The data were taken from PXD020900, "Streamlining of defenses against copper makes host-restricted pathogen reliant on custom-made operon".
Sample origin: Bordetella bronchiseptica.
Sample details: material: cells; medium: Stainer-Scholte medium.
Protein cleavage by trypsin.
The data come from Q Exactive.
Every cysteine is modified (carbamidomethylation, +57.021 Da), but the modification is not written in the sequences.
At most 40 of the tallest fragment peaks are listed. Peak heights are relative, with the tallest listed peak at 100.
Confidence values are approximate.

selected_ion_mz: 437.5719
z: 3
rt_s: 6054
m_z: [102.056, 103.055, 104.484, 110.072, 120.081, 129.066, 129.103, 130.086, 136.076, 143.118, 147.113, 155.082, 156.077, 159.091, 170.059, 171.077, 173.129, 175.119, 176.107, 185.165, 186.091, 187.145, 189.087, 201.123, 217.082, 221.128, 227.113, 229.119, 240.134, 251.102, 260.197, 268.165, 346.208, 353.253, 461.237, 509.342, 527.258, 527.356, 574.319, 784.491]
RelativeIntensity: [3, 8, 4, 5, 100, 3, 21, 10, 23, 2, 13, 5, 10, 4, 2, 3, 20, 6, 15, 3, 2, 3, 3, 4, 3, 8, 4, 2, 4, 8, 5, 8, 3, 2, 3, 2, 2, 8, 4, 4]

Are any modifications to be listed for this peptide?
No reportable modification.

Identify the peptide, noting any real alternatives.
FTDYEKPGLLK, near certain, 99%

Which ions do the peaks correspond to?
147.11: y1+, 260.20: y2+, 187.15: y3++, 527.36: y5+, 784.49: y7+, 129.10: y1-H2O+, 130.09: y1-NH3+, 221.13: a2+, 155.08: int PG, 189.09: int TD-CO, 217.08: int TD, 268.17: int PGL, 102.06: immonium E, 120.08: immonium F, 136.08: immonium Y